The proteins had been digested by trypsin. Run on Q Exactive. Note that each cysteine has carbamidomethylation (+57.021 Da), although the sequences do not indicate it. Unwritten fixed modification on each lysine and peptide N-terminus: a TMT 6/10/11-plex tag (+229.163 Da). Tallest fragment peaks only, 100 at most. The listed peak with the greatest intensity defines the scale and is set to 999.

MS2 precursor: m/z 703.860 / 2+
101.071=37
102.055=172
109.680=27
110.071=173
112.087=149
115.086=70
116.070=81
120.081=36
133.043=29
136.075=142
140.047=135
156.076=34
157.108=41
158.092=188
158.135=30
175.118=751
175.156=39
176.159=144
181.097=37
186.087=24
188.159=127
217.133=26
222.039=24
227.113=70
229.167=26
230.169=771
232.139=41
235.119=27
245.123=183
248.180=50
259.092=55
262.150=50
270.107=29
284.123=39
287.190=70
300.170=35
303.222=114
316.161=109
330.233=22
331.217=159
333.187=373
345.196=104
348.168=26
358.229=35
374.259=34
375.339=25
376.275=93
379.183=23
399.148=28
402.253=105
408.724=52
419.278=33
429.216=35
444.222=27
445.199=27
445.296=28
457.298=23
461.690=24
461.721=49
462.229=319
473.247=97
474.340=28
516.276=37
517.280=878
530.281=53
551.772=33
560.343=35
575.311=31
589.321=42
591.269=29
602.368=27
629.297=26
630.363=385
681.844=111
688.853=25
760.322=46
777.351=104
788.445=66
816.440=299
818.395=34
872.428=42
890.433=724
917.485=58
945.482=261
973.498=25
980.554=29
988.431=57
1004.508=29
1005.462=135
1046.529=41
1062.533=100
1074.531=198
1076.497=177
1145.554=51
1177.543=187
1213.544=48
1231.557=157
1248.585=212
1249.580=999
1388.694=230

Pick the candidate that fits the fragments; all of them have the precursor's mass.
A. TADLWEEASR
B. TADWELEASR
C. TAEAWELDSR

A
Matches (b and y ions) = 17 for A, 14 for B and 7 for C.

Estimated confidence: high, 99%
Identified fragments: b3 (517.280), tag ion (230.169), y1 (175.118), y7 (890.433), b4 (630.363), y3 (333.187), y4 (462.229), b5 (816.440), b6 (945.482), b7 (1074.531), y1-NH3 (158.092), y2-NH3 (245.123), y9 (1076.497), immonium E (102.055), b1 (331.217), immonium R-NH3 (112.087), y8 (1005.462), a1 (303.222), y3-NH3 (316.161), b2 (402.253), y6 (777.351), a5 (788.445), a6 (917.485), y8-NH3 (988.431), int(EE) (259.092), b8 (1145.554), y2 (262.150), y6-NH3 (760.322), y7-H2O (872.428), y1-H2O (157.108), a7 (1046.529), int(LW) (300.170), a2 (374.259), y5 (591.269), a4 (602.368), y4-NH3 (445.199), y4-H2O (444.222)